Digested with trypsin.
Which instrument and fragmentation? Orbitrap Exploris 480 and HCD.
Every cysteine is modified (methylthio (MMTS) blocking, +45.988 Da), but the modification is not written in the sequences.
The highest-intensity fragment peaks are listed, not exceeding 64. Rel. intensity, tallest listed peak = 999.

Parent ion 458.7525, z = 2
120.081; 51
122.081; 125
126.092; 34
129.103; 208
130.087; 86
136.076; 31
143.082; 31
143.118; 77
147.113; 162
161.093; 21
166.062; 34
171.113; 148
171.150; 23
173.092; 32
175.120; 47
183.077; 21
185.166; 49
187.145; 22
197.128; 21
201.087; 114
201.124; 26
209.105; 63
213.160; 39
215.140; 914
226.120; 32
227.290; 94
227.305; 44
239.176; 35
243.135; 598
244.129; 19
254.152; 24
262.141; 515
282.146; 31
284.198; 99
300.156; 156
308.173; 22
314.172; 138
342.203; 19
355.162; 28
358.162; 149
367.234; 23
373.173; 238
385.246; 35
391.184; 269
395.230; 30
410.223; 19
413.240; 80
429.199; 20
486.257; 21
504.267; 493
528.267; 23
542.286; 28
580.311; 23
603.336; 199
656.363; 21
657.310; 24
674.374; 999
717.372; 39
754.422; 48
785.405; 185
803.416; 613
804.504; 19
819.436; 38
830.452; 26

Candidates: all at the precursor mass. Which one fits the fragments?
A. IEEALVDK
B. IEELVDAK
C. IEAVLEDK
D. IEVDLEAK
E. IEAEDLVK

C, that is, IEAVLEDK. Ion matches (b and y): 5 for A, 4 for B, 10 for C, 5 for D and 6 for E.

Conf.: 99%
Peak annotations: 674.37 y6; 215.14 a2; 803.42 y7; 243.14 b2; 262.14 y2; 504.27 y4; 391.18 y3; 373.17 y3-H2O; 129.10 y1-H2O; 603.34 y5; 785.41 y7-H2O; 147.11 y1; 300.16 int. EAV; 358.16 int. LED; 171.11 int. AV; 314.17 b3; 201.09 int. EA; 284.20 int. AVL; 130.09 y1-NH3; 413.24 b4; 143.12 int. AV-CO; 185.17 int. VL-CO; 213.16 int. VL; 385.25 a4; 173.09 int. EA-CO; 282.15 int. EAV-H2O; 395.23 b4-H2O; 656.36 y6-H2O; 183.08 int. EA-H2O; 486.26 y4-H2O; 244.13 y2-H2O; 342.20 int. VLE